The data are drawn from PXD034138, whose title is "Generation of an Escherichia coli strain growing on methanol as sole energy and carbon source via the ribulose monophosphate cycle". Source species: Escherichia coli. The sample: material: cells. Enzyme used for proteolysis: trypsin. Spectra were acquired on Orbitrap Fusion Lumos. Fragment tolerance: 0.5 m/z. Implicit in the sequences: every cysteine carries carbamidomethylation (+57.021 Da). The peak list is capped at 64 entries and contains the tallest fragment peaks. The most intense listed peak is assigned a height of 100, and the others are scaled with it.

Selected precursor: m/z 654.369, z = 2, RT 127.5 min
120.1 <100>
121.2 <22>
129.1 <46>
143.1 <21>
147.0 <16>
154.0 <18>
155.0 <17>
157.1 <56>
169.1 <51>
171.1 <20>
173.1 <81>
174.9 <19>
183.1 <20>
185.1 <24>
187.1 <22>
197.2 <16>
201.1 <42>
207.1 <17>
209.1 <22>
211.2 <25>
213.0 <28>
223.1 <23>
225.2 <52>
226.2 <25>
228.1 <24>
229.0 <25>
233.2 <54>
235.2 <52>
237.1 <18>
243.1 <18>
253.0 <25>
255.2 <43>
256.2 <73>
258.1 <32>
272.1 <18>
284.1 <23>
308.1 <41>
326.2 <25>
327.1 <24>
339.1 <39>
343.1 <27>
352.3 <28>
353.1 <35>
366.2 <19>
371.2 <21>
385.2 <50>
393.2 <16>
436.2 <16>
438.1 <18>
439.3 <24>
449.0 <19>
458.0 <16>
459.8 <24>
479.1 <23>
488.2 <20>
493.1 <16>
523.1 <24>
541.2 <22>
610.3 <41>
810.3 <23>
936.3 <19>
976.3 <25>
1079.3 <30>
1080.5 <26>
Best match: (carb)-IVELEAPQLPR
Reliability: 85%
Elemental formula: C58H98N16O18 | Theoretical neutral mass: 1306.7245 Da | Explained intensity: 17% | Bond coverage: 5 of 10 | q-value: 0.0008 | Source protein: D-methionine-binding lipoprotein MetQ (metQ, Q8X8V9) | Position in protein: 179-189 | Neutral mass: 1306.723 Da | Residues whose order the peaks leave open: E3-L4, E5-A6, P7-L9, P10-R11
Matched peaks: 129.1: a1 | 157.1: b1 | 228.1: a2 | 256.2: b2 | 272.1: y2 | 385.2: y3 or b3 | 610.3: y5 | 810.3: y7